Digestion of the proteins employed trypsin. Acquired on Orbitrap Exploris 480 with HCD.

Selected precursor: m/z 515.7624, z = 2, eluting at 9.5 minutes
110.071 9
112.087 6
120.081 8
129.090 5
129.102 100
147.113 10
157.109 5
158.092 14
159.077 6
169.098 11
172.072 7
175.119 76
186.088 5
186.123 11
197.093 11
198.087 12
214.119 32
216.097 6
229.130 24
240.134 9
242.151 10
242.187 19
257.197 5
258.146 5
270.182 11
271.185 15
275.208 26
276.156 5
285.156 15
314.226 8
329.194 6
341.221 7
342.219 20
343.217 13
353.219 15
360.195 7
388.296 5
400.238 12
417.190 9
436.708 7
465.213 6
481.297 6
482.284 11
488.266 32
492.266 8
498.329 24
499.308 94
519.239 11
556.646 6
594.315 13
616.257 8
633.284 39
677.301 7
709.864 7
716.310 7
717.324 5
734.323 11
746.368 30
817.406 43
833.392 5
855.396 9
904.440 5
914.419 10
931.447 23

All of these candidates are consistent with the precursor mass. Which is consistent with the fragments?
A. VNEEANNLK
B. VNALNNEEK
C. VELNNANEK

Select B (VNALNNEEK). Matches (b and y ions) = 4 for A, 9 for B and 3 for C.

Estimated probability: 99%
Labelled peaks:
- y1, 147.11
- y2, 276.16
- y4, 519.24
- y5, 633.28
- y6, 746.37
- y7, 817.41
- y8, 931.45
- b2, 214.12
- b3, 285.16
- y1-H2O, 129.10
- y2-H2O, 258.15
- y5-NH3, 616.26
- y8-NH3, 914.42
- b2-NH3, 197.09
- a2, 186.12